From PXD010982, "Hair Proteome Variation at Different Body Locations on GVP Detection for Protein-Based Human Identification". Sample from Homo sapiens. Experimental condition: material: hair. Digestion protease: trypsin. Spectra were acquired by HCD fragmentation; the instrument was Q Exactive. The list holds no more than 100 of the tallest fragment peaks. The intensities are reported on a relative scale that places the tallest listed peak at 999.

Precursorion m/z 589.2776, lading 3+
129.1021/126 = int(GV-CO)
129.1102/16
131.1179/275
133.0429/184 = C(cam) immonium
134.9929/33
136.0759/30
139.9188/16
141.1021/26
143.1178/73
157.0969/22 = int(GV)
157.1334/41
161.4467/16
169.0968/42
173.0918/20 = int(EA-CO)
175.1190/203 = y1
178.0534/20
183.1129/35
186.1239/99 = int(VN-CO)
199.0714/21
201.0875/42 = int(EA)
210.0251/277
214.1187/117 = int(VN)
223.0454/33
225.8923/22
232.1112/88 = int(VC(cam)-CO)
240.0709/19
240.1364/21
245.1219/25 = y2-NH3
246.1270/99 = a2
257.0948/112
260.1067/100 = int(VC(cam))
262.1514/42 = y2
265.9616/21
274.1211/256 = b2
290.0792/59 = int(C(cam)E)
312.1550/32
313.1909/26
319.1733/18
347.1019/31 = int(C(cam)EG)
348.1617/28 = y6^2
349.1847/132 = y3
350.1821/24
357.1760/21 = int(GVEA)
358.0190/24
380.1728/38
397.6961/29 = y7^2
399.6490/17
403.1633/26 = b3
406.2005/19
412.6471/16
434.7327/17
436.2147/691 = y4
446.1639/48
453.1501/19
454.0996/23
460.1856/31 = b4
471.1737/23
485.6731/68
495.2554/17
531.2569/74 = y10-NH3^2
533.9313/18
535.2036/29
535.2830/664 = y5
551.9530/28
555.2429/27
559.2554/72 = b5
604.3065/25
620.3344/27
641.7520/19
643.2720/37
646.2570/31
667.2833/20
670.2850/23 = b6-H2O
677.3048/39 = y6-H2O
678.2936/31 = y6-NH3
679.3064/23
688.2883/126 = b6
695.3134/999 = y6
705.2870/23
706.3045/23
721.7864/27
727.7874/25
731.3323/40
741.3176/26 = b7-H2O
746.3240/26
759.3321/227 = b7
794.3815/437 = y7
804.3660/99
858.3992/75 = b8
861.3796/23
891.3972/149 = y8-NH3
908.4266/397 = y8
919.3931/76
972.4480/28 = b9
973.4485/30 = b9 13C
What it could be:
  LC(cam)EGVEAVNVC(cam)VSSSR, 99%
Mods: carbamidomethylation on C2 and carbamidomethylation on C11
Theoretical neutral mass: 1764.8135 Da
Share of listed intensity explained: 72%
Protein: Keratin, type II cuticular Hb3 (KRT83, P78385)
Residues: 422-437
Organism: Homo sapiens
Residues the ladder does not order: L1-C2